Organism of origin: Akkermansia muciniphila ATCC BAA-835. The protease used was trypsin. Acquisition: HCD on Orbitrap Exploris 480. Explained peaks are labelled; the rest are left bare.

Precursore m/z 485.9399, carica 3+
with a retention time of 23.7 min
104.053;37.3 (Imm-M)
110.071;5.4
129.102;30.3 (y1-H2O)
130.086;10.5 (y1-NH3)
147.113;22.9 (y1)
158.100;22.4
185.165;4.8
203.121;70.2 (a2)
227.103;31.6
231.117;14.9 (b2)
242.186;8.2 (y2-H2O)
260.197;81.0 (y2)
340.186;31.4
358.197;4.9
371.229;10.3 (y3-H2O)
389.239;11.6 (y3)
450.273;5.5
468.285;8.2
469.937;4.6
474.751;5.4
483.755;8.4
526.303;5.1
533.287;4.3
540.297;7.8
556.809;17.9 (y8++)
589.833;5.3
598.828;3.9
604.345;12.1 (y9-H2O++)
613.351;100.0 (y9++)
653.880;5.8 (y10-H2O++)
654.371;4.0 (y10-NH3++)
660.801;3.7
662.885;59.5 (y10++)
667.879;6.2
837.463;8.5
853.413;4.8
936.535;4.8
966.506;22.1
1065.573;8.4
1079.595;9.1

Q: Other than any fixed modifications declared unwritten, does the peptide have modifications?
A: No reportable modification.

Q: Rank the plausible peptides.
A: MVIYREFKELK
Assignment confidence: 0.99

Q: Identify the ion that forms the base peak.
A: Identity of m/z 613.351: y9++ - the last 9 residues (IYREFKELK), charge 2+.

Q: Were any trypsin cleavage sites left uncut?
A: The chain stayed uncut after R5 and K8, which makes 2.

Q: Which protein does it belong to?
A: Riboflavin biosynthesis protein (Amuc_0748, B2UQ49), residues 1 to 11.